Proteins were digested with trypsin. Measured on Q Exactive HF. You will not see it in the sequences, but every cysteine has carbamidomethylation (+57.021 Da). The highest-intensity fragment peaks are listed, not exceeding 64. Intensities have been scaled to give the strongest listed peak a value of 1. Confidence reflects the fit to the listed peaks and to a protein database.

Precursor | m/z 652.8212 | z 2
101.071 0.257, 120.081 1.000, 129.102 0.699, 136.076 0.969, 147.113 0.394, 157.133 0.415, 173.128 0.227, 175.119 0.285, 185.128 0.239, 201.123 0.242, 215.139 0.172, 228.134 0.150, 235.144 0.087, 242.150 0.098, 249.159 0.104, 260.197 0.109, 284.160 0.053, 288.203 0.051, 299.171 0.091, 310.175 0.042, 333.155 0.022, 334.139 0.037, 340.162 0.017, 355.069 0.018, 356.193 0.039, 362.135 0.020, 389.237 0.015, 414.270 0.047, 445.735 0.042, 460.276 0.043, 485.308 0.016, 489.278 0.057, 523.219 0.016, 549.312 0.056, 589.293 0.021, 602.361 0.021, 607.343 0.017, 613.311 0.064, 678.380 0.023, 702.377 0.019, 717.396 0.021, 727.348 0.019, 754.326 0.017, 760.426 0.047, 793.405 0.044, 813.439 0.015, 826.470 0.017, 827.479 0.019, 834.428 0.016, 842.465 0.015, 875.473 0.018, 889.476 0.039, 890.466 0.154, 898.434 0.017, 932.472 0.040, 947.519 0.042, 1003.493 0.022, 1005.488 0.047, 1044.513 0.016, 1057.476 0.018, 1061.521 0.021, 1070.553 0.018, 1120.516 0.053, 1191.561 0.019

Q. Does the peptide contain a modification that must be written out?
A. No reportable modification.

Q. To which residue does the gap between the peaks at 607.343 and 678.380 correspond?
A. The gap amounts to 71.037; the matching residue is alanine (A) at residue mass 71.037.

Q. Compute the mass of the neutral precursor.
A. That works out to 1303.628 Da: (m/z − 1.00728) × 2.

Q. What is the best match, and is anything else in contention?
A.
* LADDPDAFAELK (99%)

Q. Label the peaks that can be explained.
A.
ion	m/z
immonium F	120.08
y1-H2O	129.10
y1	147.11
a2	157.13
b2	185.13
y2	260.20
int DAF	334.14
y3	389.24
y8++	445.74
y4	460.28
y5	607.34
y6	678.38
y7	793.41
y8	890.47
y9	1005.49
y10	1120.52
y11	1191.56

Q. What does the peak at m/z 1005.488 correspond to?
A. The m/z 1005.488 peak is y9, meaning the last 9 residues (DPDAFAELK), charge 1+.